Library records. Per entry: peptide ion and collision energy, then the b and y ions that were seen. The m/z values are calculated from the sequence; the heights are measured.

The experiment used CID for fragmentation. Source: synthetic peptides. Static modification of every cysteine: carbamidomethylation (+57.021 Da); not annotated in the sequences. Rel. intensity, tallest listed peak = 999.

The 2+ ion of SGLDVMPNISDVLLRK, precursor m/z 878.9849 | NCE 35
258.145	8	b3
303.214	10	y2
373.172	61	b4
416.298	13	y3
472.240	80	b5
472.300	80	y8(2+)
529.322	35	y9(2+)
529.382	35	y4
577.848	103	y10(2+)
603.281	74	b6
628.450	103	y5
643.368	82	y11(2+)
692.903	164	y12(2+)
700.333	6	b7
743.477	29	y6
750.416	78	y13(2+)
805.932	18	b15(2+)
806.958	26	y14(2+)
814.376	22	b8
830.509	107	y7
835.469	27	y15(2+)
927.460	38	b9
943.594	27	y8
1014.492	6	b10
1057.636	36	y9
1129.519	39	b11
1154.689	999	y10
1228.588	14	b12
1285.730	246	y11
1341.672	8	b13
1384.798	25	y12
1454.756	11	b14
1499.825	15	y13
1610.857	11	b15
1612.909	1	y14
1669.931	1	y15

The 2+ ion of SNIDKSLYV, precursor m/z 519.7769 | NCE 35
202.082	535	b2
281.150	716	y2
305.184	1	y5(2+)
315.166	220	b3
362.697	2	y6(2+)
379.706	19	b7(2+)
394.234	22	y3
419.239	80	y7(2+)
430.193	127	b4
461.237	473	b8(2+)
476.261	70	y8(2+)
481.266	53	y4
558.288	93	b5
609.361	99	y5
645.320	42	b6
724.388	842	y6
758.404	852	b7
837.472	687	y7
921.468	999	b8
951.515	3	y8

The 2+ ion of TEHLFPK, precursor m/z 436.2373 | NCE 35
147.113	43	y1
231.098	165	b2
241.124	1	b4(2+)
244.166	228	y2
314.658	4	b5(2+)
321.192	999	y5(2+)
363.184	7	b6(2+)
368.156	172	b3
385.713	61	y6(2+)
391.234	256	y3
481.241	149	b4
504.318	219	y4
628.309	269	b5
641.377	633	y5
725.362	59	b6
770.420	19	y6

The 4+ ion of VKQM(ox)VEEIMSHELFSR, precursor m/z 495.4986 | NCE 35
175.119	11	y1
205.113	2	y3(2+)
228.171	46	b2
252.136	24	b4(2+)
262.151	21	y2
292.484	5	y7(3+)
301.670	80	b5(2+)
326.177	31	y5(2+)
336.164	23	y8(3+)
356.229	30	b3
366.191	210	b6(2+)
373.859	107	y9(3+)
394.706	142	y6(2+)
409.219	74	y3
416.873	44	y10(3+)
430.713	141	b7(2+)
438.222	290	y7(2+)
443.549	39	b11(3+)
486.564	490	b12(3+)
487.255	225	b8(2+)
492.910	2	y12(3+)
503.265	63	b4
503.742	501	y8(2+)
522.303	50	y4
524.258	16	b13(3+)
541.922	34	y13(3+)
552.775	36	b9(2+)
560.284	450	y9(2+)
584.608	371	y14(3+)
596.291	45	b10(2+)
602.292	113	b15(3+)
602.333	113	b5
624.806	999	y10(2+)
627.306	403	y15(3+)
651.346	83	y5
664.820	33	b11(2+)
689.327	527	y11(2+)
729.342	58	b12(2+)
731.376	39	b6
738.861	49	y12(2+)
785.884	28	b13(2+)
788.405	19	y6
859.418	7	b14(2+)
860.418	92	b7
875.437	16	y7
876.408	20	y14(2+)
973.502	9	b8
1006.477	8	y8

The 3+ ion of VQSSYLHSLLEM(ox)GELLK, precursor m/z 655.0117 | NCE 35
228.134	66	b2
260.197	3	y2
280.176	8	y5(2+)
315.166	10	b3
353.694	2	y6(2+)
373.281	7	y3
402.198	1	b4
408.206	3	b7(2+)
418.215	5	y7(2+)
451.722	7	b8(2+)
474.757	14	y8(2+)
502.324	3	y4
508.264	20	b9(2+)
531.299	3	y9(2+)
559.345	21	y5
564.806	33	b10(2+)
565.262	33	b5
574.815	8	y10(2+)
629.327	12	b11(2+)
643.345	179	y11(2+)
678.346	1	b6
699.887	11	y12(2+)
702.845	4	b12(2+)
706.380	21	y6
731.356	2	b13(2+)
781.418	6	y13(2+)
795.877	10	b14(2+)
815.405	3	b7
824.934	78	y14(2+)
835.423	38	y7
852.419	14	b15(2+)
868.450	999	y15(2+)
902.437	4	b8
908.961	27	b16(2+)
932.480	42	y16(2+)
948.507	29	y8
1015.521	10	b9
1061.591	4	y9
1128.605	3	b10
1148.623	8	y10
1257.647	1	b11
1285.682	3	y11
1561.829	1	y13
1590.747	1	b14
1703.831	1	b15

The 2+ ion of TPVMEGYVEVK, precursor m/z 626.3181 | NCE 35
199.108	54	b2
246.181	149	y2
298.176	238	b3
319.181	1	y5(2+)
375.224	58	y3
412.213	9	y7(2+)
429.217	131	b4
474.292	82	y4
477.734	37	y8(2+)
527.268	115	y9(2+)
558.259	184	b5
575.794	755	y10(2+)
615.281	29	b6
637.356	76	y5
694.377	619	y6
778.344	62	b7
823.420	853	y7
877.412	98	b8
954.460	999	y8
1006.455	264	b9
1053.529	441	y9
1105.523	85	b10
1150.581	28	y10

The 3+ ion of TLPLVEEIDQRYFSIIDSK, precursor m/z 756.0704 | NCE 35
215.139	4	b2
231.632	1	y4(2+)
234.145	6	y2
288.174	4	y5(2+)
312.192	5	b3
349.172	4	y3
405.224	2	y7(2+)
425.276	4	b4
462.256	10	y4
524.344	11	b5
564.806	11	y9(2+)
575.340	10	y5
628.835	62	y10(2+)
647.854	30	b11(2+)
653.387	21	b6
662.372	37	y6
686.349	58	y11(2+)
729.385	69	b12(2+)
782.429	13	b7
802.920	20	b13(2+)
807.412	25	y13(2+)
809.440	33	y7
846.436	18	b14(2+)
871.933	80	y14(2+)
895.513	16	b8
902.978	12	b15(2+)
921.468	70	y15(2+)
959.520	16	b16(2+)
972.504	32	y8
1010.540	27	b9
1017.033	11	b17(2+)
1026.536	999	y17(2+)
1060.549	3	b18(2+)
1083.078	3	y18(2+)
1128.605	3	y9
1138.599	5	b10
1256.663	6	y10
1294.700	3	b11
1457.763	1	b12

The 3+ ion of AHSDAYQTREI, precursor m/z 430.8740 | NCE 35
132.102	60	y1
206.085	1	b4(2+)
209.103	108	b2
209.126	108	y3(2+)
241.603	21	b5(2+)
259.650	55	y4(2+)
261.145	28	y2
296.135	10	b3
323.680	832	y5(2+)
387.164	885	b7(2+)
405.211	82	y6(2+)
411.162	51	b4
417.246	215	y3
437.688	119	b8(2+)
440.730	1	y7(2+)
482.199	734	b5
498.243	20	y8(2+)
515.739	115	b9(2+)
518.293	999	y4
541.759	9	y9(2+)
580.260	872	b10(2+)
610.289	37	y10(2+)
645.263	493	b6
646.352	539	y5
773.321	60	b7
809.415	2	y6
874.369	1	b8
1030.470	1	b9

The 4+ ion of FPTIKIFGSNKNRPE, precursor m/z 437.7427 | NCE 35
148.060	8	y1
201.111	4	y3(2+)
215.122	4	y5(3+)
245.113	50	y2
245.128	50	b2
253.137	2	y6(3+)
258.132	7	y4(2+)
282.147	1	y7(3+)
294.181	6	b5(2+)
322.180	22	y5(2+)
346.176	5	b3
350.177	10	y9(3+)
350.723	21	b6(2+)
379.201	11	y6(2+)
387.872	75	y10(3+)
401.214	468	y3
411.905	13	b11(3+)
422.717	30	y7(2+)
451.228	65	y8(2+)
452.768	8	b8(2+)
459.260	11	b4
468.265	31	y12(3+)
496.284	104	b9(2+)
501.947	584	y13(3+)
501.953	584	b13(3+)
515.257	50	y4
524.762	149	y9(2+)
534.298	999	y14(3+)
534.303	999	b14(3+)
553.306	9	b10(2+)
581.304	41	y10(2+)
587.355	30	b5
617.353	17	b11(2+)
643.352	5	y5
645.352	55	y11(2+)
674.375	2	b12(2+)
700.439	4	b6
701.894	16	y12(2+)
752.418	6	y13(2+)
752.425	6	b13(2+)
757.395	56	y6
844.427	2	y7
847.508	1	b7
901.449	1	y8
904.529	1	b8
1048.517	1	y9
1105.604	1	b10
1161.601	1	y10

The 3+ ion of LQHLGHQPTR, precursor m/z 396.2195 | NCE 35
175.119	38	y1
187.113	17	y3(2+)
190.108	1	b3(2+)
242.150	318	b2
251.143	79	y4(2+)
275.161	1	b5(2+)
276.167	10	y2
319.672	52	y5(2+)
343.690	101	b6(2+)
348.183	134	y6(2+)
373.219	370	y3
379.209	166	b3
404.725	96	y7(2+)
407.720	161	b7(2+)
456.246	15	b8(2+)
473.254	999	y8(2+)
492.293	42	b4
501.278	86	y4
506.770	8	b9(2+)
537.284	41	y9(2+)
549.314	8	b5
638.337	13	y5
686.373	75	b6
695.358	79	y6
808.442	10	y7
814.432	5	b7
911.485	1	b8

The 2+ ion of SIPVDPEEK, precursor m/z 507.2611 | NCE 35
201.123	36	b2
276.155	2	y2
298.176	1	b3
309.142	1	y5(2+)
397.245	4	b4
405.198	1	y3
407.203	999	y7(2+)
463.745	1	y8(2+)
502.251	1	y4
512.271	1	b5
617.278	8	y5
716.346	4	y6
738.367	1	b7
813.399	154	y7
867.409	1	b8
926.483	1	y8